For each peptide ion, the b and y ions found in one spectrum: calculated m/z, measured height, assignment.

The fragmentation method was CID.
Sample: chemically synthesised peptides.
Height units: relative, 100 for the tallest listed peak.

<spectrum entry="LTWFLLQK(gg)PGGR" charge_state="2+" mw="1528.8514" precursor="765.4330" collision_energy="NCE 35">
<x>232.140 289.162 386.215 401.218 435.251 491.793 548.287 565.327 572.829 621.356 628.353 649.866 658.367 661.371 678.377 708.891 756.411 774.455 869.495 902.513 982.579 1129.648 1144.651 1298.726 1315.727</x>
<I>1.0 2.0 100.0 3.0 3.0 2.0 10.0 4.0 1.0 1.0 63.0 4.0 35.0 16.0 2.0 19.0 66.0 10.0 44.0 19.0 20.0 10.0 62.0 2.0 1.0</I>
<label>"y2" "y3" "y4" "b3" "y7++" "y8++" "b4" "y9++" "b8++" "b9++" "y5" "b10++" "y10++" "b5" "b11++" "y11++" "y6" "b6" "y7" "b7" "y8" "y9" "b8" "b10" "y10"</label>
</spectrum>

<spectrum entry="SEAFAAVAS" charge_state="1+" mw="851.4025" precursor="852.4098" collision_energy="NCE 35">
<x>418.230 506.225 565.298 577.262 636.335 676.330 747.367</x>
<I>1.0 3.0 2.0 20.0 4.0 93.0 100.0</I>
<label>"y5" "b5" "y6" "b6" "y7" "b7" "b8"</label>
</spectrum>

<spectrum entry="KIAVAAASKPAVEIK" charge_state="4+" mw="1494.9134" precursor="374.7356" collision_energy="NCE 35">
<x>242.186 260.197 277.687 313.223 314.859 338.538 356.721 362.217 389.239 392.750 395.240 412.292 436.266 471.785 483.329 504.814 507.303 542.822 554.366 656.398</x>
<I>10.0 4.0 13.0 9.0 17.0 65.0 3.0 27.0 2.0 2.0 1.0 31.0 36.0 100.0 40.0 4.0 50.0 9.0 11.0 2.0</I>
<label>"b2" "y2" "b6++" "b3" "y9+++" "y10+++" "b8++" "y11+++" "y3" "y7++" "y12+++" "b4" "y8++" "y9++" "b5" "b11++" "y10++" "y11++" "b6" "y6"</label>
</spectrum>

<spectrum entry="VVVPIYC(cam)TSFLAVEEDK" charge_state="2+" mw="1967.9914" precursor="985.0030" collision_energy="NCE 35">
<x>520.225 619.293 671.413 690.330 803.415 836.400 885.935 950.483 1037.515 1138.563 1279.676 1298.593 1350.713 1449.781 1461.657 1671.793</x>
<I>3.0 2.0 1.0 3.0 2.0 100.0 20.0 1.0 2.0 2.0 1.0 4.0 1.0 2.0 4.0 12.0</I>
<label>"y4" "y5" "b6" "y6" "y7" "y14++" "y15++" "y8" "y9" "y10" "b11" "y11" "b12" "b13" "y12" "y14"</label>
</spectrum>

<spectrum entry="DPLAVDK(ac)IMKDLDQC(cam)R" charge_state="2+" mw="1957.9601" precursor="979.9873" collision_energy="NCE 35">
<x>326.171 397.208 463.208 496.277 578.235 611.304 674.839 691.319 732.353 781.409 806.346 817.405 873.948 894.493 922.474 934.441 1025.534 1065.482 1153.629 1178.566 1268.656 1348.671 1381.740 1463.698 1496.766 1562.766 1633.804</x>
<I>1.0 3.0 16.0 4.0 2.0 2.0 5.0 15.0 2.0 9.0 13.0 9.0 9.0 8.0 100.0 11.0 4.0 17.0 4.0 8.0 9.0 10.0 7.0 8.0 13.0 4.0 2.0</I>
<label>"b3" "b4" "y3" "b5" "y4" "b6" "y10++" "y5" "y11++" "b7" "y6" "y13++" "y14++" "b8" "y15++" "y7" "b9" "y8" "b10" "y9" "b11" "y10" "b12" "y11" "b13" "y12" "y13"</label>
</spectrum>

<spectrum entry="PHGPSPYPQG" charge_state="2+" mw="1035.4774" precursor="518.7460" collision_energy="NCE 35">
<x>204.098 235.119 238.616 287.143 292.140 301.151 368.674 389.193 417.201 464.214 470.220 476.225 481.230 561.267 573.278 648.299 736.341 745.352 802.373 833.394 939.432</x>
<I>2.0 9.0 2.0 1.0 7.0 52.0 6.0 4.0 25.0 13.0 40.0 25.0 100.0 23.0 7.0 5.0 98.0 4.0 3.0 6.0 2.0</I>
<label>"y2" "b2" "b5++" "b6++" "b3" "y3" "b7++" "b4" "b8++" "y4" "y9++" "b5" "b9++" "y5" "b6" "y6" "b7" "y7" "y8" "b8" "y9"</label>
</spectrum>

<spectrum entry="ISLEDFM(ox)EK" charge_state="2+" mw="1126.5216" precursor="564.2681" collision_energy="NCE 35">
<x>201.123 276.155 285.633 314.207 407.668 423.191 443.250 464.210 507.726 558.277 570.259 685.286 705.345 814.329 852.381 927.413 981.423 1014.445</x>
<I>25.0 5.0 1.0 3.0 2.0 10.0 17.0 80.0 14.0 5.0 12.0 69.0 3.0 73.0 6.0 100.0 5.0 37.0</I>
<label>"b2" "y2" "y4++" "b3" "y6++" "y3" "b4" "y7++" "y8++" "b5" "y4" "y5" "b6" "y6" "b7" "y7" "b8" "y8"</label>
</spectrum>

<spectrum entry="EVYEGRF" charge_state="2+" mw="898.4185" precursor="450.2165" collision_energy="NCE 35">
<x>166.086 229.118 322.187 336.161 379.209 392.182 508.251 521.224 671.315 734.347</x>
<I>8.0 8.0 8.0 81.0 100.0 3.0 43.0 2.0 26.0 2.0</I>
<label>"y1" "b2" "y2" "y5++" "y3" "b3" "y4" "b4" "y5" "b6"</label>
</spectrum>

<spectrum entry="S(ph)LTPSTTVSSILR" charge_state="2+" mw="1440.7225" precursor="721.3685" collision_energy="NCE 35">
<x>281.090 288.203 382.137 401.287 488.319 530.803 575.351 581.327 667.270 674.420 775.467 867.386 876.515 963.547 1060.600 1161.647</x>
<I>9.0 3.0 26.0 2.0 4.0 23.0 11.0 20.0 2.0 5.0 5.0 2.0 3.0 2.0 100.0 2.0</I>
<label>"b2" "y2" "b3" "y3" "y4" "y10++" "y5" "y11++" "b6" "y6" "y7" "b8" "y8" "y9" "y10" "y11"</label>
</spectrum>

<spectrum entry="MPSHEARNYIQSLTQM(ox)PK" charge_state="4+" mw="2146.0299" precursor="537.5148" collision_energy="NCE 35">
<x>244.166 310.657 367.199 391.201 400.526 410.715 443.212 453.191 462.211 472.223 474.745 509.917 519.260 522.608 531.287 543.743 582.234 586.286 600.285 611.309 620.307 635.298 664.314 667.649 672.670 707.830 733.391 764.372 820.423</x>
<I>5.9 8.8 8.8 20.6 11.8 8.8 100.0 2.9 5.9 47.1 5.9 26.5 38.2 11.8 20.6 11.8 5.9 5.9 52.9 5.9 97.1 11.8 17.7 67.6 17.7 58.8 14.7 11.8 23.5</I>
<label>"y2" "y5++" "y6++" "y3" "b10+++" "y7++" "b11+++" "b4" "b8++" "b12+++" "y8++" "b13+++" "y4" "y13+++" "y9++" "b9++" "b5" "b15+++" "b10++" "y15+++" "y5" "b16+++" "b11++" "b17+++" "y17+++" "b12++" "y6" "b13++" "y7"</label>
</spectrum>

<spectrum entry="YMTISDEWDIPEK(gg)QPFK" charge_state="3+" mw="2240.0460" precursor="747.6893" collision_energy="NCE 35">
<x>295.111 381.219 391.234 396.159 494.267 519.293 550.809 596.275 608.322 701.362 711.302 761.430 765.883 823.396 866.912 890.473 923.455 925.917 973.978 974.443 987.526 1039.499 1100.610 1141.451 1215.637 1254.535</x>
<I>8.0 1.0 4.0 3.0 25.0 2.0 12.0 2.0 2.0 3.0 1.0 2.0 3.0 6.0 41.0 2.0 21.0 1.0 50.0 100.0 25.0 5.0 2.0 3.0 1.0 1.0</I>
<label>"b2" "y5++" "y3" "b3" "y7++" "y4" "y8++" "b5" "y9++" "y10++" "b6" "y5" "y11++" "y12++" "y13++" "y6" "y14++" "b14++" "y15++" "b15++" "y7" "y16++" "y8" "b9" "y9" "b10"</label>
</spectrum>

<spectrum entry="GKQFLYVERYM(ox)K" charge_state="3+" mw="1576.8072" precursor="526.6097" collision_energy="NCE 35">
<x>186.124 229.109 307.160 314.182 369.203 371.681 418.737 421.215 457.212 461.251 483.258 502.747 559.289 561.309 574.335 613.313 632.823 642.840 696.853 716.358 737.398 742.355 760.900 836.466 841.424 1004.487</x>
<I>8.0 3.0 3.0 5.0 2.0 2.0 3.0 3.0 3.0 4.0 23.0 7.0 7.0 3.0 3.0 4.0 45.0 3.0 100.0 7.0 4.0 4.0 2.0 1.0 3.0 2.0</I>
<label>"b2" "y3++" "y4++" "b3" "b6++" "y5++" "b7++" "y6++" "y3" "b4" "b8++" "y7++" "y8++" "b9++" "b5" "y4" "y9++" "b10++" "y10++" "b11++" "b6" "y5" "y11++" "b7" "y6" "y7"</label>
</spectrum>

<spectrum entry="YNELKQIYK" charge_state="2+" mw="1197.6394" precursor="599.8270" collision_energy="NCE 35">
<x>278.114 310.176 340.211 388.701 396.753 407.156 423.260 445.243 461.274 518.295 520.240 526.774 551.319 648.335 679.414 776.394 792.498 889.478 921.540 1035.583 1052.541</x>
<I>58.0 50.0 8.0 4.0 3.0 54.0 22.0 2.0 13.0 100.0 21.0 4.0 63.0 8.0 79.0 20.0 89.0 51.0 80.0 17.0 49.0</I>
<label>"b2" "y2" "y5++" "b6++" "y6++" "b3" "y3" "b7++" "y7++" "y8++" "b4" "b8++" "y4" "b5" "y5" "b6" "y6" "b7" "y7" "y8" "b8"</label>
</spectrum>